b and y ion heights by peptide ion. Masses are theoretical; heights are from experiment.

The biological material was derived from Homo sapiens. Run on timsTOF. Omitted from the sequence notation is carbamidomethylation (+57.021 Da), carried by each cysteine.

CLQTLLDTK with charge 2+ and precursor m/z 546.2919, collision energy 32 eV
• 248.160 38.6 = y2
• 274.122 25.5 = b2
• 363.187 100.0 = y3
• 402.181 57.6 = b3
• 476.271 36.4 = y4
• 503.228 30.4 = b4
• 589.356 31.0 = y5
• 616.312 14.7 = b5
• 690.403 85.3 = y6
• 729.396 34.2 = b6
• 818.462 63.6 = y7
• 844.423 32.1 = b7
• 931.546 50.0 = y8

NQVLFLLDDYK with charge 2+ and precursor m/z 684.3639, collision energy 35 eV
• 243.109 65.2 = b2
• 310.176 88.7 = y2
• 342.177 38.3 = b3
• 425.203 78.3 = y3
• 455.261 66.9 = b4
• 540.230 68.7 = y4
• 653.314 78.3 = y5
• 715.414 100.0 = b6
• 766.398 92.2 = y6
• 828.498 31.3 = b7
• 913.467 65.2 = y7
• 1026.551 37.4 = y8
• 1125.619 77.4 = y9

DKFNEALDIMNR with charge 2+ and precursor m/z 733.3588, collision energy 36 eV
• 244.129 55.5 = b2
• 289.162 15.5 = y2
• 391.198 28.3 = b3
• 420.202 100.0 = y3
• 505.241 25.7 = b4
• 533.286 39.6 = y4
• 634.283 15.1 = b5
• 648.313 28.7 = y5
• 705.320 17.4 = b6
• 761.397 30.2 = y6
• 818.404 52.8 = b7
• 832.435 14.0 = y7
• 933.431 21.9 = b8
• 961.477 26.0 = y8
• 1046.515 31.7 = b9
• 1075.520 25.3 = y9
• 1177.556 18.1 = b10
• 1222.589 16.6 = y10
• 1291.599 14.3 = b11
• 1350.683 24.5 = y11

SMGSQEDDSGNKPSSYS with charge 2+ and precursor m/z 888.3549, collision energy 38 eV
• 106.050 9.7 = y1
• 269.113 19.5 = y2
• 356.145 21.8 = y3
• 363.133 30.3 = b4
• 443.177 17.5 = y4
• 491.192 45.9 = b5
• 540.230 100.0 = y5
• 620.234 33.9 = b6
• 668.325 38.1 = y6
• 735.261 27.6 = b7
• 782.368 52.5 = y7
• 839.389 18.7 = y8
• 850.288 20.2 = b8
• 926.421 59.1 = y9
• 937.320 45.5 = b9
• 994.342 12.8 = b10
• 1041.448 14.4 = y10
• 1108.385 17.9 = b11
• 1156.475 17.5 = y11
• 1236.480 12.8 = b12
• 1285.518 33.1 = y12
• 1333.532 30.3 = b13
• 1413.576 8.2 = y13
• 1557.630 11.3 = y15

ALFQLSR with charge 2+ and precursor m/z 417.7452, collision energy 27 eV
• 262.151 14.2 = y2
• 332.197 12.5 = b3
• 375.235 48.3 = y3
• 460.255 5.5 = b4
• 503.294 42.7 = y4
• 573.340 8.7 = b5
• 650.362 100.0 = y5
• 660.372 4.5 = b6
• 763.446 7.6 = y6

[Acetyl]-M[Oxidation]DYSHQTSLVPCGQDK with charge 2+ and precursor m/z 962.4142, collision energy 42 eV
• 305.080 98.2 = b2
• 390.198 100.0 = y3
• 447.220 50.4 = y4
• 607.250 60.2 = y5
• 692.234 27.4 = b5
• 704.303 60.2 = y6
• 803.372 47.8 = y7
• 820.293 50.4 = b6
• 921.341 48.7 = b7
• 1003.488 76.1 = y9
• 1121.457 32.7 = b9
• 1220.525 46.9 = b10
• 1232.594 39.8 = y11

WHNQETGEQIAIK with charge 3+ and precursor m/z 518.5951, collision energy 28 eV
• 324.146 38.5 = b2
• 331.234 100.0 = y3
• 348.148 60.3 = b5^2
• 430.248 48.1 = y8^2
• 438.188 59.0 = b3
• 444.318 73.7 = y4
• 555.734 66.7 = b9^2
• 566.247 46.1 = b4
• 572.377 41.0 = y5
• 695.290 41.7 = b5
• 701.419 48.1 = y6
• 758.441 91.0 = y7
• 853.359 35.9 = b7
• 859.488 94.2 = y8
• 982.401 60.9 = b8
• 988.531 41.7 = y9
• 1110.460 46.8 = b9

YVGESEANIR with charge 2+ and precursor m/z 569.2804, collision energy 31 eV
• 263.139 8.6 = b2
• 288.203 4.5 = y2
• 320.160 8.3 = b3
• 402.246 4.2 = y3
• 449.203 8.0 = b4
• 473.283 5.2 = y4
• 536.235 3.7 = b5
• 602.326 12.6 = y5
• 689.358 35.1 = y6
• 818.400 15.1 = y7
• 850.358 3.1 = b8
• 875.422 100.0 = y8
• 963.442 1.9 = b9
• 974.490 7.5 = y9

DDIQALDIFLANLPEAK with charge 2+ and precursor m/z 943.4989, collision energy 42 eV
• 444.245 52.3 = y4
• 543.241 100.0 = b5
• 557.329 62.6 = y5
• 656.325 52.3 = b6
• 771.352 72.0 = b7
• 884.436 100.0 = b8
• 1002.562 29.9 = y9
• 1031.504 34.6 = b9
• 1144.589 70.1 = b10
• 1414.794 38.3 = y13

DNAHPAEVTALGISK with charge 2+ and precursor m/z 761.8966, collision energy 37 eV
• 234.145 66.7 = y2
• 404.250 45.5 = y4
• 438.173 96.8 = b4
• 517.334 46.1 = y5
• 535.226 39.7 = b5
• 588.372 17.3 = y6
• 606.263 48.1 = b6
• 689.419 38.5 = y7
• 735.306 24.4 = b7
• 834.374 28.2 = b8
• 935.422 19.9 = b9
• 988.567 34.6 = y10
• 1006.459 71.1 = b10
• 1085.620 41.7 = y11
• 1119.543 36.5 = b11
• 1176.564 100.0 = b12
• 1376.680 34.6 = b14